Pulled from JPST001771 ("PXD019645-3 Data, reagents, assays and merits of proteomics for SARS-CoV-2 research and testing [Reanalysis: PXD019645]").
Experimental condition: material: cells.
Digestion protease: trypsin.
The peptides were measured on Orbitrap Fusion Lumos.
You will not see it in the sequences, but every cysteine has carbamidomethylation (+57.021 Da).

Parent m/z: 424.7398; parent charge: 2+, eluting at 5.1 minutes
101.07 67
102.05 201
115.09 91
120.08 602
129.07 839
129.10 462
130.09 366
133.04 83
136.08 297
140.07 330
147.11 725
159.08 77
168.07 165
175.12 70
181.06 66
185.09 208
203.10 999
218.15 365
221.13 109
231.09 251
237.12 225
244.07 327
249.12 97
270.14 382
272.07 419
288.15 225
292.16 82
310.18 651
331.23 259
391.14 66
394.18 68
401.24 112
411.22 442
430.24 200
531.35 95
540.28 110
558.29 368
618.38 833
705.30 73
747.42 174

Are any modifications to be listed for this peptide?
The answer is no.

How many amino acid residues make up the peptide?
The peptide has 8 residues.

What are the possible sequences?
TESSLLAK
ID confidence: 0.99
Also possible: none close

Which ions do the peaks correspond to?
- E immonium, 102.05
- y1-H2O, 129.10
- y1-NH3, 130.09
- y1, 147.11
- a2, 203.10
- y2, 218.15
- b2, 231.09
- int. SSL-H2O, 270.14
- int. SSL, 288.15
- y3, 331.23
- int. SSLL, 401.24
- y5, 531.35
- y6, 618.38
- y7, 747.42